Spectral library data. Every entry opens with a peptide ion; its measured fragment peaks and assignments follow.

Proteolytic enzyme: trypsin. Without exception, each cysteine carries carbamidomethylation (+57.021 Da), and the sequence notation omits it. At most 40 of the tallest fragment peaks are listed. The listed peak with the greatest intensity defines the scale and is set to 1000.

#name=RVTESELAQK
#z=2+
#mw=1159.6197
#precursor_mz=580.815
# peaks
84.05/278 86.10/139[L/I immonium] 102.06/139[E immonium]
102.09/139 129.10/278[y1-H2O] 130.08/139[y1-NH3]
147.11/278[y1] 226.16/139 239.15/278[b2-NH3]
240.15/139 244.16/139 252.13/139
256.17/139[b2] 257.15/278[y2-H2O] 258.15/417[y2-NH3]
258.17/139 266.13/139 275.16/139
341.18/139 346.20/417[y3] 370.72/139
485.36/722 486.26/417[b4] 526.87/278
526.89/1000 526.91/833 572.31/556[precursor-NH3++]
674.40/278 702.33/833[b6] 703.37/278
770.42/278 815.42/556[b7] 815.46/278
858.45/278 886.43/278 886.48/722[b8]
887.45/278[y8-H2O] 986.53/278[y9-H2O] 1014.52/694[b9]
1015.50/278
$$$$
Chance of being right: 99%

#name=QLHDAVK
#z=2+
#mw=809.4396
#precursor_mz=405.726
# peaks
84.08/41 110.07/23[H immonium] 129.10/29[y1-H2O]
130.08/23[y1-NH3] 147.11/47[y1] 193.05/23
196.14/41 197.12/23 214.15/29[a2]
224.13/35[b2-H2O] 246.18/29[y2] 271.06/23
285.15/35[y5++] 287.04/211 317.21/29[y3]
324.13/23[int HDA] 334.19/23 346.08/88
361.21/29[b3-H2O] 362.18/35[b3-NH3] 387.72/35
423.19/29[int HDAV] 432.25/53[y4] 476.23/35[b4-H2O]
477.22/64[b4-NH3] 547.25/29 547.27/70[b5-H2O]
548.26/64[b5-NH3] 569.30/129[y5] 646.36/53
647.31/47[b6-NH3] 682.39/41[y6] 792.43/1000
809.35/35 1194.60/29 1212.11/29
1577.77/29 1579.72/35 2021.03/70
2023.59/562
$$$$
Chance of being right: 99%

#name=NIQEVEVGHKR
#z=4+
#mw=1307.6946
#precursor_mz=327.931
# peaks
84.08/154 86.10/154 110.07/75[H immonium]
120.08/229 133.09/75 155.08/75
175.11/75[y1] 177.10/384 178.11/75
183.08/117 193.06/117 200.14/117[a2]
201.09/75 205.09/154 225.09/75
267.16/150 277.12/150 287.03/229
308.16/154 312.17/150 321.84/462
335.15/267 356.18/113[b3] 448.24/117
485.24/154[b4] 497.30/117[y4] 499.29/229
521.26/113 628.33/342 645.32/154
668.34/692 707.39/384[y6-H2O] 725.40/462[y6]
775.42/1000 781.42/654 926.46/113
979.60/229 980.50/575 1045.54/113
1221.60/233
$$$$
Chance of being right: 99%